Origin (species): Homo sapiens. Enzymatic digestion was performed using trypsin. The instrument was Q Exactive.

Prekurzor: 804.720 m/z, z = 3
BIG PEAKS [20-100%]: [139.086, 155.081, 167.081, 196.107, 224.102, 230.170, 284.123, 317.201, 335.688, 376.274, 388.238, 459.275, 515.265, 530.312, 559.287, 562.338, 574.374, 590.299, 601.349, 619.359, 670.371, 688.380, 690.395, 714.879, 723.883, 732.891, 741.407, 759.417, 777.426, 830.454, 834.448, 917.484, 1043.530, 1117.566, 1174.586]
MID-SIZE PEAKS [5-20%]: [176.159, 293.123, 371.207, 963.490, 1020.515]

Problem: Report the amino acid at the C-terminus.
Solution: Lysine, symbol K.

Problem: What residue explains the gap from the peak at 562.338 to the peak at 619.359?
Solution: They sit 57.021 apart, and that matches glycine (G) (residue mass 57.021).

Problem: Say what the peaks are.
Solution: 230.17 is whole tag, 619.36 is y4, 601.35 is b5, 688.38 is b6, 530.31 is b4, 759.42 is b7, 834.45 is y7, 830.45 is b8, 376.27 is y1, 459.28 is b3, 690.40 is y5, 670.37 is b6-H2O, 741.41 is b7-H2O, 562.34 is y3, 917.48 is b9, 155.08 is internal PG, 1117.57 is y10, 388.24 is b2, 777.43 is y6, 559.29 is y10²⁺, 284.12 is internal PGE, 1043.53 is b11-H3PO4, 317.20 is b1, 1174.59 is y11, 963.49 is y8, 1020.52 is y9

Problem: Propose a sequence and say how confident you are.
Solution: [TMT6plex]-SAAAASAASGS[Phospho]PGPGEGSAGGEK[TMT6plex]
Match confidence: near certain
Could also be: n/a

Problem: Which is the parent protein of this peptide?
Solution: Transcription intermediary factor 1-beta (TRIM28, Q13263), residues 9 to 31.

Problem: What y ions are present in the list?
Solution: y1, y3, y4, y5, y6, y7, y8, y9, y10 and y11.

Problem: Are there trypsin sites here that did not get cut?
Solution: Missed sites: 0.

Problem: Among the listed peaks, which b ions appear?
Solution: b1, b2, b3, b4, b5, b6, b7, b8 and b9.